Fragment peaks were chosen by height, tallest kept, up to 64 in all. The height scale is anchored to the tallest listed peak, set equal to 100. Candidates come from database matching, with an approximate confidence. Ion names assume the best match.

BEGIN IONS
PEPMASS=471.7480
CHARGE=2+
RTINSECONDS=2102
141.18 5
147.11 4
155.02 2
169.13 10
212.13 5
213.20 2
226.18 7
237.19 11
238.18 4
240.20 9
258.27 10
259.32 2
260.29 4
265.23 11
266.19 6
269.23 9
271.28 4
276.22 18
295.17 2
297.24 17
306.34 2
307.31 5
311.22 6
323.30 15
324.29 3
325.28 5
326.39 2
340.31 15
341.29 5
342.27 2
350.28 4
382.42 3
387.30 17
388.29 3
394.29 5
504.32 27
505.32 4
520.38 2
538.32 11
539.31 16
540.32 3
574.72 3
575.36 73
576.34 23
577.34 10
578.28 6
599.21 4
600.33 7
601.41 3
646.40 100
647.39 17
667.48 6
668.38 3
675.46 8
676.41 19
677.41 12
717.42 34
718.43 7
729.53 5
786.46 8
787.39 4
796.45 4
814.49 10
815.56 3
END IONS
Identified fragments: {"y1 +K": 147.11, "y2 +E": 276.22, "y4 +VE": 504.32, "y5 +A": 575.36, "y6 +A": 646.40, "y7 +A": 717.42, "y8 +P": 814.49, "b3 +AGP": 226.18, "b4 +A": 297.24, "b7 +AAV": 538.32, "b8 +E": 667.48, "y2-H2O": 258.27, "y3-H2O": 387.30, "b5-H2O": 350.28, "b7-H2O": 520.38, "a4": 269.23, "y4 isotope": 505.32, "y5 isotope": 576.34, "y6 isotope": 647.39, "b8 isotope": 668.38, "y7 isotope": 718.43, "y8 isotope": 815.56}
Leading candidate: AGPAAAVEEK (very strong)
Mods: none
Formula: C40H67N11O15
Bond coverage: 8 of 9
Source protein: Large ribosomal subunit protein bL12 (rplL, Q6MJ06)
Position in protein: 44-53
Organism: Bdellovibrio bacteriovorus
Cleavage: one end was not made by the enzyme

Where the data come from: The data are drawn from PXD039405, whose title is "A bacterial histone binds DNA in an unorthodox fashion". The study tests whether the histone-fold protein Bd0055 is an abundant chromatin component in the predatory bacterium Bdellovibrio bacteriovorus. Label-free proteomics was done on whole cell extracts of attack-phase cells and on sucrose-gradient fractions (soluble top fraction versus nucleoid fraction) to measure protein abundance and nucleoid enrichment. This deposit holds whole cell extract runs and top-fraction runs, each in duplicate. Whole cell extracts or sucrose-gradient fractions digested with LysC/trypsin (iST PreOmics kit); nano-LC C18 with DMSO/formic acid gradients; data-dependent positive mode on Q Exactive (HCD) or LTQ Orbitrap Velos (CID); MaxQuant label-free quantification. Sample details: organism: Bdellovibrio bacteriovorus; material: cells; extract: sucrose gradient top fraction (soluble cytosolic proteins); method: LTQ Orbitrap Velos, CID, 120 min stepped gradient. Protein digestion was performed with trypsin. The technique used to fragment the peptides was CID. Fragments were measured at unit resolution, so match them within 0.5 m/z.